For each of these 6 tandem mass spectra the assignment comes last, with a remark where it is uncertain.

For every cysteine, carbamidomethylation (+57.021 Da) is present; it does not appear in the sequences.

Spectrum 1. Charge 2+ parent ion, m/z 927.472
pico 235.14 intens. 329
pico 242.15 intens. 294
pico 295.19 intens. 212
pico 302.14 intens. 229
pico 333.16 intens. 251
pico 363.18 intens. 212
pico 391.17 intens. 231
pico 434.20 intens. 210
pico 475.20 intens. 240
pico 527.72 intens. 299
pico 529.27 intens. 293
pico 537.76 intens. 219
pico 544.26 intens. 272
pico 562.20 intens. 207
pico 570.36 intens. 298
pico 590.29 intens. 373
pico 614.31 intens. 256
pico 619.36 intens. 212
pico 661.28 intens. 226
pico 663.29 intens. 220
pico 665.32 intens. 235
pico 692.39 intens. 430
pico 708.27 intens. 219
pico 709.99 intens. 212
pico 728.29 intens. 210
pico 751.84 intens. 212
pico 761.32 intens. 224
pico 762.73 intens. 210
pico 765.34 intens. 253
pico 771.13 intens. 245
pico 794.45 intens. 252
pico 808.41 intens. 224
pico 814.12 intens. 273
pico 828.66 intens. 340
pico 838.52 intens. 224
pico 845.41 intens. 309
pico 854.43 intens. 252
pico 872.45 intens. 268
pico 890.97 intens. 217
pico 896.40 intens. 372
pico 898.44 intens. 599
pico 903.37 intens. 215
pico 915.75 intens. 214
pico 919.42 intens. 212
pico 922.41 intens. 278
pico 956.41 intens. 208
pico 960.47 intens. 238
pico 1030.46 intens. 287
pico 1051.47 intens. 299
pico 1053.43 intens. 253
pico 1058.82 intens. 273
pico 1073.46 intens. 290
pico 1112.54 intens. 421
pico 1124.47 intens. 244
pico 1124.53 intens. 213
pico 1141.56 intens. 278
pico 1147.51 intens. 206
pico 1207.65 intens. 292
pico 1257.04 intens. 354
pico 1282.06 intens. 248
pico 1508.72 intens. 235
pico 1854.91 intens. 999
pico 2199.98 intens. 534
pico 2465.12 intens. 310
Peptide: VLMLLCDESGFLIESK
Reliability: 90%
Fragment annotation: 845.41 (b7) | 570.36 (b5) | 1124.53 (y10) | 363.18 (y3)

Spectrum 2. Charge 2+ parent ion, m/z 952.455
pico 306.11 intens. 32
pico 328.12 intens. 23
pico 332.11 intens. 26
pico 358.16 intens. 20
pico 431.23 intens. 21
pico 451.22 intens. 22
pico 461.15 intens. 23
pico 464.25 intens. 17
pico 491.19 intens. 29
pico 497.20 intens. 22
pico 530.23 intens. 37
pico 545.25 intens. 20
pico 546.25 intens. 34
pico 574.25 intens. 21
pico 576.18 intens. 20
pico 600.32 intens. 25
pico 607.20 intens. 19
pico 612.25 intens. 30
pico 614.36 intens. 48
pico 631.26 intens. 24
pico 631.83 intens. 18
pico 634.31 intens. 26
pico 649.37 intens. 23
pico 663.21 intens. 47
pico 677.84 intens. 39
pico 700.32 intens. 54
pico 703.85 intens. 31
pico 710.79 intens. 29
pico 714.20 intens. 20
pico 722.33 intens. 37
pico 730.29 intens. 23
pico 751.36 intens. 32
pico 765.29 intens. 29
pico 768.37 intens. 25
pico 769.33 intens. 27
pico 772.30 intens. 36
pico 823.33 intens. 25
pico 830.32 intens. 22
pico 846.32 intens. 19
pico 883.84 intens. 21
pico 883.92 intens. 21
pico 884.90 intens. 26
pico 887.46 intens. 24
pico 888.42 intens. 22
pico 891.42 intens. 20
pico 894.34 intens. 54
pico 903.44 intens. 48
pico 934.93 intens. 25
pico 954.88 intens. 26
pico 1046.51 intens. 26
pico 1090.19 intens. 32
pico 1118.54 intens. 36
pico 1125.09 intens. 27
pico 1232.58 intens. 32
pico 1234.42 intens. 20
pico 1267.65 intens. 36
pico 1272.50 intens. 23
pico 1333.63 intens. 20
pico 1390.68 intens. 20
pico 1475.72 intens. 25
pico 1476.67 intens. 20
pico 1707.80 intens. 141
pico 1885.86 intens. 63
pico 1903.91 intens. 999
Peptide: VAEESGVDAETSDGTLPAR
Reliability: 60%
Fragment annotation: 614.36 (y6) | 1232.58 (y12) | 769.33 (b8-H2O) | 1046.51 (y10) | 1475.72 (y15) | 1272.50 (b13-H2O)

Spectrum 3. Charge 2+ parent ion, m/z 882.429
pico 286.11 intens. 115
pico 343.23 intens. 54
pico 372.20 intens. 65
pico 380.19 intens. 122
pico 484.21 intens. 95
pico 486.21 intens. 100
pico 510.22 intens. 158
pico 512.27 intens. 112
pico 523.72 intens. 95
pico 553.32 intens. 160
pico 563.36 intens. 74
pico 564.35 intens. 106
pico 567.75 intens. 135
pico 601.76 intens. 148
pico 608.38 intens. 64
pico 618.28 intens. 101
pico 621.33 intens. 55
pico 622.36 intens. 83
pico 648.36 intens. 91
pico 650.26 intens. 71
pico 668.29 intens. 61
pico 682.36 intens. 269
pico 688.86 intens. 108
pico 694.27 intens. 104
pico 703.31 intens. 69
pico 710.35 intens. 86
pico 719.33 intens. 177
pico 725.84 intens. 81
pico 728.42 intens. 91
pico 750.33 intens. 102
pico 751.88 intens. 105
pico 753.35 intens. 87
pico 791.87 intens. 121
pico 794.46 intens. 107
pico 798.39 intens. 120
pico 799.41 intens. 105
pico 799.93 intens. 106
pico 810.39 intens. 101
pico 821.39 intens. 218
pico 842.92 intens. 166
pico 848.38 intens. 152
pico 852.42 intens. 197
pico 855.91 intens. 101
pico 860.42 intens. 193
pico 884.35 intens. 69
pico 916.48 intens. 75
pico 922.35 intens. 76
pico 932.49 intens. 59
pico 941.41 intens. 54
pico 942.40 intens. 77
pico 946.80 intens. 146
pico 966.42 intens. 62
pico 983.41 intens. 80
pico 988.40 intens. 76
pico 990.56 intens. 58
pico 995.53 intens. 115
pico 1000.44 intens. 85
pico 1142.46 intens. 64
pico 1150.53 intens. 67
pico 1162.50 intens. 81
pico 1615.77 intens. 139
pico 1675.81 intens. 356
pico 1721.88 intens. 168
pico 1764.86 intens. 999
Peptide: TCEQALEHLEHQLR
Reliability: 90%
Fragment annotation: 682.36 (y5) | 553.32 (y4) | 751.88 (y12 2+) | 703.31 (b6)

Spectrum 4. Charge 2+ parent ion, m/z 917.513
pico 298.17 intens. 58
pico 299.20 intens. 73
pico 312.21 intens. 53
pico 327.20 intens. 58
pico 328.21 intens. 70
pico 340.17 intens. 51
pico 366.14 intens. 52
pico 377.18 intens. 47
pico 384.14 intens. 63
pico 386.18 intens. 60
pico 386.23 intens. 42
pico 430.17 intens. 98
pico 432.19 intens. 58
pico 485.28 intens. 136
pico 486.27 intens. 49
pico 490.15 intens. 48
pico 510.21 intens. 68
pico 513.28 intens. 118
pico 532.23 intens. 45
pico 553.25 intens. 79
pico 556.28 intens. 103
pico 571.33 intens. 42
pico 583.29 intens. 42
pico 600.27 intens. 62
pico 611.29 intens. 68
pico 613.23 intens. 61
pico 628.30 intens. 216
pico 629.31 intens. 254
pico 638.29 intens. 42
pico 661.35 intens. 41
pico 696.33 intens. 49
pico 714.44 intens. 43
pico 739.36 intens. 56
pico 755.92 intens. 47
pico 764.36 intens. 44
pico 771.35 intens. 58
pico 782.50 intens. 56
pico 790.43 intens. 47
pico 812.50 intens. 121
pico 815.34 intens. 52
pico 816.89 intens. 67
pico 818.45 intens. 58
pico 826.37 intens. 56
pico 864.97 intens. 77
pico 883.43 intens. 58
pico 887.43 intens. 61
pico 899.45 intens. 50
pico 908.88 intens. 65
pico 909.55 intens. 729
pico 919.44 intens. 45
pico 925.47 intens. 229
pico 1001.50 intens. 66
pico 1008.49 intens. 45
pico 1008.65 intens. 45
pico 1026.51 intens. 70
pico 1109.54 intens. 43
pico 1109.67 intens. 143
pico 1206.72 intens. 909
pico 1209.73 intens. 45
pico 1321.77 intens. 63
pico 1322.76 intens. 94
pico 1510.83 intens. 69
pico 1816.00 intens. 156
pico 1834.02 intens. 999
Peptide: VVGAWDPTVPVAEIKPR
Reliability: 90%
Fragment annotation: 1834.02 (prec) | 1206.72 (y11) | 909.55 (y8) | 925.47 (b9) | 628.30 (b6) | 1109.67 (y10) | 485.28 (a5) | 812.50 (y7) | 513.28 (b5) | 430.17 (int GAWD) | 327.20 (b4) | 818.45 (y15 2+) | 298.17 (int PTV)

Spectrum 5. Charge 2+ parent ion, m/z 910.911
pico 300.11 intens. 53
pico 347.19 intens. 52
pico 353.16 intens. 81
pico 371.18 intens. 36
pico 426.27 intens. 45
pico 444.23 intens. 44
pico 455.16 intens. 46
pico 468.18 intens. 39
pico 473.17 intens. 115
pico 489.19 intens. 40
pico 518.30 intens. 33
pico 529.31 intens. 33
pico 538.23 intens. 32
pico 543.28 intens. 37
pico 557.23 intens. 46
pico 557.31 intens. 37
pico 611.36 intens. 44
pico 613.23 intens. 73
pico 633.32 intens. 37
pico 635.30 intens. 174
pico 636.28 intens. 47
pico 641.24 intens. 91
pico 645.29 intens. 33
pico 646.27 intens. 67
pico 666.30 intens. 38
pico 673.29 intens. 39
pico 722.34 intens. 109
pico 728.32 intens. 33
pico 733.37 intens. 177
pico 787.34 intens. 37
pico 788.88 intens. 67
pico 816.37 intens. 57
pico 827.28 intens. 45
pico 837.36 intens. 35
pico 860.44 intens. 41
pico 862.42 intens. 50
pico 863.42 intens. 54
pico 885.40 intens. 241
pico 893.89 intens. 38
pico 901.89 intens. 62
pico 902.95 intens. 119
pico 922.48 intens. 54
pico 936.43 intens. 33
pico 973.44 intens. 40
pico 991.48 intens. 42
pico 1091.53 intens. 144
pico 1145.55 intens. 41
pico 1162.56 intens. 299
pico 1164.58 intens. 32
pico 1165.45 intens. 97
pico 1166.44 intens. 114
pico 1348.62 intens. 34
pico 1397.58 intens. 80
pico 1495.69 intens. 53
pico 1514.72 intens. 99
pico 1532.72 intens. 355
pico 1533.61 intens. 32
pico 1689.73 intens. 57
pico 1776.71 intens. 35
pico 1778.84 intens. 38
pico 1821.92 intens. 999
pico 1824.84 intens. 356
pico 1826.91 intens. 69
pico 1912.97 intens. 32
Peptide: [+42.0106]-MDPSWATQESEAVAEK
Reliability: 90%
Fragment annotation: 1532.72 (y14) | 1162.56 (y11) | 733.37 (y7) | 1091.53 (y10) | 473.17 (b4) | 1514.72 (y14-H2O) | 641.24 (b5-H2O) | 901.89 (prec-H2O 2+) | 863.42 (y8 13C) | 347.19 (y3) | 862.42 (y8) | 455.16 (b4-H2O) | 1145.55 (y11-NH3) | 973.44 (y9-NH3) | 666.30 (y12-NH3 2+) | 1348.62 (y12)

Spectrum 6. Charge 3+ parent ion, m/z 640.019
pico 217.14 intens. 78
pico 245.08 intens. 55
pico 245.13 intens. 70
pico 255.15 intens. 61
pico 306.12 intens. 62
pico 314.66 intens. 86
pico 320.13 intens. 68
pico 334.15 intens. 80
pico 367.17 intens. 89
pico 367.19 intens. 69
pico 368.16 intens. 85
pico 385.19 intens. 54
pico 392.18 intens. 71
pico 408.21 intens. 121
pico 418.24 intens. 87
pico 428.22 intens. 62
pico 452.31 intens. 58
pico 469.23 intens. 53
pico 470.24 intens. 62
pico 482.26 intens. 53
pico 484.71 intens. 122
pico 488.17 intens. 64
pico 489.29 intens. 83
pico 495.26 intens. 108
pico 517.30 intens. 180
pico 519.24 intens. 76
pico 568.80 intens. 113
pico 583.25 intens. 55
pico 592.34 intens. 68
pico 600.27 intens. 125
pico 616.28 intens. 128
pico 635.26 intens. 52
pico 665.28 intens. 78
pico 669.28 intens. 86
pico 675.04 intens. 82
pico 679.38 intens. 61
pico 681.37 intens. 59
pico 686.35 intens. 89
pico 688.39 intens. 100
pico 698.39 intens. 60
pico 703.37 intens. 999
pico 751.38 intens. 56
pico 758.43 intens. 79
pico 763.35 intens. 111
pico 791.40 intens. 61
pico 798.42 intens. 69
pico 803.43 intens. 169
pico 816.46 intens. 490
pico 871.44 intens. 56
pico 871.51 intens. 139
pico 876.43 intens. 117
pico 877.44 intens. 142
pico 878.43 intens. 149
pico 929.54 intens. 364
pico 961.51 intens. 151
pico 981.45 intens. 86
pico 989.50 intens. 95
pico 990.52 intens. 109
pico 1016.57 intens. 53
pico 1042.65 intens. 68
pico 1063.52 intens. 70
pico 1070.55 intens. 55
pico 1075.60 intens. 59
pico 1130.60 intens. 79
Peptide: LKDEGWFLILGEVDKR
Reliability: 90%
Fragment annotation: 703.37 (y6) | 816.46 (y7) | 929.54 (y8) | 517.30 (y4) | 961.51 (a8) | 876.43 (b7) | 495.26 (b8 2+) | 688.39 (y11 2+) | 989.50 (b8) | 686.35 (y6-NH3) | 418.24 (y3) | 1042.65 (y9) | 679.38 (y11-H2O 2+) | 469.23 (b4-NH3)

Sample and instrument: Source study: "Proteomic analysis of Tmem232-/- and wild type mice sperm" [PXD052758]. The sample originates from Mus musculus. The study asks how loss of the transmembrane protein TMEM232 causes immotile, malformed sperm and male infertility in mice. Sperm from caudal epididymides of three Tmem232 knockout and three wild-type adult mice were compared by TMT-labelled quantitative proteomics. Digestion of the proteins employed trypsin. Spectrometer: timsTOF Pro. Fragment m/z values are singly charged equivalents where a charge could be assigned, and as recorded otherwise.